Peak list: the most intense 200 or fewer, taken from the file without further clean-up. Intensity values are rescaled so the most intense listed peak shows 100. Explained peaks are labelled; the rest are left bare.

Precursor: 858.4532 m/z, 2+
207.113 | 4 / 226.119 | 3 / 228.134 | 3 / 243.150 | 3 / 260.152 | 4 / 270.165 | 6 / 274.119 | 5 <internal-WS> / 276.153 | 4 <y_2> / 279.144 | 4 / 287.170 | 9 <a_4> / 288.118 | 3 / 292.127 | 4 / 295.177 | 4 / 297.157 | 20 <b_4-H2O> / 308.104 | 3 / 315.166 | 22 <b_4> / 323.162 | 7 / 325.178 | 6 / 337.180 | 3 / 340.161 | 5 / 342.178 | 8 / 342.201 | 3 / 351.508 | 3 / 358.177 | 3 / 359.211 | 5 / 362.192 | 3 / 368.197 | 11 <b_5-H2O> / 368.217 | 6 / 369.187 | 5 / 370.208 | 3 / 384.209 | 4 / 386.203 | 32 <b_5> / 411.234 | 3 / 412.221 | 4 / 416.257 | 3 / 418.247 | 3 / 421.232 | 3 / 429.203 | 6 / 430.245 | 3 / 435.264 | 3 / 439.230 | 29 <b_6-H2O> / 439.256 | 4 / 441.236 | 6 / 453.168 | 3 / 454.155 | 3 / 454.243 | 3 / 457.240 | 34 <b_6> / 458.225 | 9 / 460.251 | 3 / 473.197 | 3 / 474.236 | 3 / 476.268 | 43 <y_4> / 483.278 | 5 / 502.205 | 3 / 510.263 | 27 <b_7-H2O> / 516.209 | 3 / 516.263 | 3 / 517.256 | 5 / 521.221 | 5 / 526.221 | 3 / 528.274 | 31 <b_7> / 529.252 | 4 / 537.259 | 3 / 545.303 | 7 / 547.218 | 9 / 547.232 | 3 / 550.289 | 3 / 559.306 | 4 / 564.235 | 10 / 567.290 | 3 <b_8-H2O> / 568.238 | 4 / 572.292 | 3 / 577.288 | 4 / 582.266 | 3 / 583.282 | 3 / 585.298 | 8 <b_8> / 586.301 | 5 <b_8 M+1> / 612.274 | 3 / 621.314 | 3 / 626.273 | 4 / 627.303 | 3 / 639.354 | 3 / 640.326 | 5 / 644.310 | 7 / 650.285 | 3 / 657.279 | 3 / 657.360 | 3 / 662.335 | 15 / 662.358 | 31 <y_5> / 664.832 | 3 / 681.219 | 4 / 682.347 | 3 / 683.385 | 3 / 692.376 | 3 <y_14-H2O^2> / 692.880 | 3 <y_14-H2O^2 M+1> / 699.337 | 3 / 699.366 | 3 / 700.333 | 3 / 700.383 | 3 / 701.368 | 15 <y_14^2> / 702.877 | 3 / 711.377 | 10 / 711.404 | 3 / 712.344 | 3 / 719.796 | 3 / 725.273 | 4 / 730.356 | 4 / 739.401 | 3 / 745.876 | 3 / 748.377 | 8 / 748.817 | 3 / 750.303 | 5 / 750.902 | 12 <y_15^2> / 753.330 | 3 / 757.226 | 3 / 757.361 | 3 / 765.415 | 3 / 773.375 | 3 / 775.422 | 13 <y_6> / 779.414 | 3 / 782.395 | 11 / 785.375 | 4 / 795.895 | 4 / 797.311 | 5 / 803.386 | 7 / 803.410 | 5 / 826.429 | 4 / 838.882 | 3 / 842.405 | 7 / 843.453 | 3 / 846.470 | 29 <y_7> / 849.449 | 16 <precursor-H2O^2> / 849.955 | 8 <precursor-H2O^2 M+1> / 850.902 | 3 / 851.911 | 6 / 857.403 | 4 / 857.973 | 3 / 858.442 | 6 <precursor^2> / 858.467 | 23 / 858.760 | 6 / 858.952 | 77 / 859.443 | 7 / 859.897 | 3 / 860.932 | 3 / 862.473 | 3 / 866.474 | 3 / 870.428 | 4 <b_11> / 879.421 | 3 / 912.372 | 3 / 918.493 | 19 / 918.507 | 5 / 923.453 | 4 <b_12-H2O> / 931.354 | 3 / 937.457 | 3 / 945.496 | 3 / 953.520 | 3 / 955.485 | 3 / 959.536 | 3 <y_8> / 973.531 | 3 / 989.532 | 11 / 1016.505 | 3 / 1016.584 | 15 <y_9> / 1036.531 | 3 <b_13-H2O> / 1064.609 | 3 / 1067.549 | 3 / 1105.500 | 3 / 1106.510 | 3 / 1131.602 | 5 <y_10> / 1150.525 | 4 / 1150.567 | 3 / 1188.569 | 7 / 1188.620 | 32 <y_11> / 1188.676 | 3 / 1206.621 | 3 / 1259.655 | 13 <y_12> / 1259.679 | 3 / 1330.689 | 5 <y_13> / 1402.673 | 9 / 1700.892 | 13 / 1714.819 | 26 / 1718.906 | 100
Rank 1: GASVAAAGDGLALWSIEK (very high)
Theoretical neutral mass: 1714.8890 Da
Precursor mass error: +1.7 ppm
Explained intensity: 37%
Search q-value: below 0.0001
From protein: Glycosyl transferase family 8 (Amuc_0939, B2UQN6)
Residues: 145-162
Species: Akkermansia muciniphila
Observed mass: 1714.892 Da
Order not fixed by the main ion series: G1-S3, S15-I16, E17-K18
Looks chimeric with: GSFC(cam)IC(cam)APLYQELR (2+), giving 292.13 (b_3), 545.30 (y_4), 725.27 (b_6), 989.53 (y_8)

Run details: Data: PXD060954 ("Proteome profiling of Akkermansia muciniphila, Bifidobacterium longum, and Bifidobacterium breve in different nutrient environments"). Origin (species): Akkermansia muciniphila ATCC BAA-835. Sample conditions: strain: ATCC BAA-835; treatment: monoculture; medium: BHI base medium; material: cell pellet; time: 24 h. Proteins were cut into peptides with trypsin. The instrument was timsTOF Pro.